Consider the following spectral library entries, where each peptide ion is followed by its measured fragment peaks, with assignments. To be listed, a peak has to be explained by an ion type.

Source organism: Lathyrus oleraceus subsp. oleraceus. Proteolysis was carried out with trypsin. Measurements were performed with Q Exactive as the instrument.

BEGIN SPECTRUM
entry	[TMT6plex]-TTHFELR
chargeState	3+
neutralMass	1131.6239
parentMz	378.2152
MZ;rel_int;Annotation
110.072;100;imm H
112.087;3;imm R-NH3
120.081;38;imm F
158.092;13;y1-NH3+
175.119;27;y1+
211.118;1;int TH-CO
230.170;19;cleaved tag
239.113;1;int TH
249.123;10;int FE-CO
257.140;2;int HF-CO
271.176;6;y2-NH3+
277.118;12;int FE
285.134;2;int HF
288.203;36;y2+
303.223;10;a1+
331.218;30;b1+
399.235;5;y3-H2O+
400.216;2;y3-NH3+
404.271;17;a2+
414.255;13;b2-H2O+
417.246;15;y3+
432.266;33;b2+
541.328;18;a3+
551.309;1;b3-H2O+
564.314;27;y4+
569.325;11;b3+
701.373;6;y5+
END SPECTRUM
Estimated confidence: 99%

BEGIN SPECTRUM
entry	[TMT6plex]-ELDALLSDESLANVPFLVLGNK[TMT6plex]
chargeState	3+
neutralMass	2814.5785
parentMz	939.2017
MZ;rel_int;Annotation
120.081;4;imm F
157.134;2;int AL-CO
173.128;5;int LS-CO
175.072;2;int SD-CO
185.056;2;int SD-H2O
185.129;1;int AL
186.088;3;int AN
199.072;3;int ES-H2O
201.124;3;int LS
203.066;8;int SD
213.160;2;int LV
214.119;2;int NV
217.082;3;int ES
217.134;18;int PF-CO
230.170;31;cleaved tag
245.077;5;int DE
245.128;32;int PF
261.160;2;int FL
285.156;2;int ANV
298.140;4;int LSD-H2O
314.098;9;int SDE-H2O
316.150;3;int LSD
331.218;3;a1+
332.108;5;int SDE
344.197;2;int VPF
358.212;24;int PFL
376.275;18;y1+
386.204;1;int SLAN
419.141;2;int SDES
457.282;6;int VPFL
472.296;5;b2+
490.318;12;y2+
547.340;49;y3+
587.323;35;b3+
658.361;53;b4+
660.424;33;y4+
743.450;7;a5+
753.432;1;b5-H2O+
759.492;20;y5+
771.445;100;b5+
872.576;7;y6+
884.530;68;b6+
953.554;3;b7-H2O+
971.563;16;b7+
1019.648;3;y7+
1068.577;2;b8-H2O+
1086.590;17;b8+
1116.700;41;y8+
1215.632;8;b9+
1284.654;21;b10-H2O+
1302.659;8;b10+
END SPECTRUM
Estimated confidence: 99%

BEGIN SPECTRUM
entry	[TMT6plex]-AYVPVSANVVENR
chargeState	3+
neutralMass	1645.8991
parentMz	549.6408
MZ;rel_int;Annotation
112.087;1;imm R-NH3
158.092;3;y1-NH3+
159.076;3;int SA
169.134;6;int VP-CO
175.119;8;y1+
186.087;3;int AN
197.128;2;int VP
201.123;2;int VE-CO
229.118;2;int VE
230.170;8;cleaved tag
255.109;3;int SAN-H2O
266.150;9;int PVS-H2O
272.135;6;y2-NH3+
273.119;4;int SAN
273.212;5;a1+
284.160;3;int PVS
289.162;15;y2+
301.207;19;b1+
313.186;1;int NVV
372.187;2;int VSAN
401.177;2;y3-NH3+
418.204;8;y3+
436.276;11;a2+
464.271;60;b2+
500.246;1;y4-NH3+
517.273;18;y4+
535.344;16;a3+
563.339;100;b3+
616.341;6;y5+
660.393;8;b4+
713.358;3;y6-NH3+
730.384;11;y6+
731.464;2;a5+
759.459;7;b5+
784.395;1;y7-NH3+
801.420;5;y7+
828.483;5;b6-H2O+
846.494;2;b6+
871.428;4;y8-NH3+
888.453;10;y8+
987.523;1;y9+
END SPECTRUM
Estimated confidence: 99%